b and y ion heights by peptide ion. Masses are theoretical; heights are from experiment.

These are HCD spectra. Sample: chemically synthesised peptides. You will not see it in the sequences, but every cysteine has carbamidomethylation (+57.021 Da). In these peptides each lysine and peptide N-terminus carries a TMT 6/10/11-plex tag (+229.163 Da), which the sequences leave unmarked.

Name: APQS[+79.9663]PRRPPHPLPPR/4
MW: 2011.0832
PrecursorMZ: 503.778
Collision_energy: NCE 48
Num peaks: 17
175.119 68 y1
185.116 4 y3++
272.172 15 y2
290.184 5 y5++
301.207 68 b1
304.180 6 y8+++
369.224 100 y3
398.260 6 b2
440.598 16 y11+++
455.767 3 y8++
482.309 21 y4
526.319 9 b3
533.817 3 y9++
579.361 66 y5
716.420 3 y6
813.473 3 y7
910.526 5 y8

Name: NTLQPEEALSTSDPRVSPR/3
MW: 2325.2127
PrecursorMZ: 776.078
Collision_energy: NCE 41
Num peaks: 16
175.119 9 y1
272.172 3 y2
307.690 2 y5++
344.213 8 b1
356.217 100 y6++
359.204 5 y3
445.261 17 b2
458.272 11 y4
558.345 18 b3
643.347 1 y12++
686.403 31 b4
711.426 19 y6
820.916 1 y15++
912.499 2 b6
1041.541 4 b7
1112.578 2 b8

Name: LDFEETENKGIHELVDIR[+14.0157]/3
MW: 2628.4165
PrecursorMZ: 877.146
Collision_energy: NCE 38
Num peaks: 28
189.135 18 y1
302.219 100 y2
343.254 6 b1
448.253 2 y7++
458.281 18 b2
605.350 2 b3
629.398 2 y5
711.935 2 y10++
734.392 4 b4
758.441 2 y6
768.957 3 y11++
782.917 5 b9++
811.427 7 b10++
863.435 5 b5
867.969 9 b11++
884.002 2 y13++
895.500 3 y7
936.499 8 b12++
948.523 2 y14++
1001.020 6 b13++
1057.562 4 b14++
1065.605 4 y9
1086.578 4 y16++
1093.525 3 b7
1144.092 3 y17++
1164.610 23 b16++
1207.568 2 b8
1221.152 3 b17++